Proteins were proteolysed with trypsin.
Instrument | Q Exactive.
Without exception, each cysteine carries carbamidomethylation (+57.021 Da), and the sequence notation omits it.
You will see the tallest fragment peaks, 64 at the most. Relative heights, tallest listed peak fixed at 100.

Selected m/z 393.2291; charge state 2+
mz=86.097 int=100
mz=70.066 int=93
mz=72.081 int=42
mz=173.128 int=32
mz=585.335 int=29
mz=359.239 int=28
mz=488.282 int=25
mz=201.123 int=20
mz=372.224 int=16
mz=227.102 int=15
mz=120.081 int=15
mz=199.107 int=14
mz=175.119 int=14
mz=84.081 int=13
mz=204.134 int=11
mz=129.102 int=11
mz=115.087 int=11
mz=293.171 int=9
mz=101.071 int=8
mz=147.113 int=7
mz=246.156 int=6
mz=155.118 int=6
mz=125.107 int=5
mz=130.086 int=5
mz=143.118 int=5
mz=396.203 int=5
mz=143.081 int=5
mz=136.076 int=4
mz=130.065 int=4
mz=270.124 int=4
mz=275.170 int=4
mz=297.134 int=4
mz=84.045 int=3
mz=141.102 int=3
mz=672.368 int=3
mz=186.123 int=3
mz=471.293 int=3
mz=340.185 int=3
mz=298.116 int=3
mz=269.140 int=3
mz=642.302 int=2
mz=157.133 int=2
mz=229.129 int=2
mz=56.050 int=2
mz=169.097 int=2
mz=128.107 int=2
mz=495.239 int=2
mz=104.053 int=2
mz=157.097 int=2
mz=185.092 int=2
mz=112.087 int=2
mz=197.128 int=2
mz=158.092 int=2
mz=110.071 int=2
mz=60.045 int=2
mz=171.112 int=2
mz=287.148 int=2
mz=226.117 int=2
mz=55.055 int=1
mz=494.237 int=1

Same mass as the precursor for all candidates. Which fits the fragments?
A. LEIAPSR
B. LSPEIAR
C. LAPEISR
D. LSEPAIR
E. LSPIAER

The answer is B.

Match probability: 0.99
Identified fragments: 175.12: y1, 246.16: y2, 359.24: y3, 488.28: y4, 585.34: y5, 293.17: y5++, 672.37: y6, 201.12: b2, 158.09: y1-NH3, 229.13: y2-NH3, 173.13: a2, 157.10: internal-SP-CO, 185.09: internal-SP, 199.11: internal-PE-CO, 227.10: internal-PE, 340.19: internal-PEI, 60.05: S immonium, 70.07: P immonium, 84.05: E-H2O immonium, 86.10: L/I immonium, 112.09: R-NH3 immonium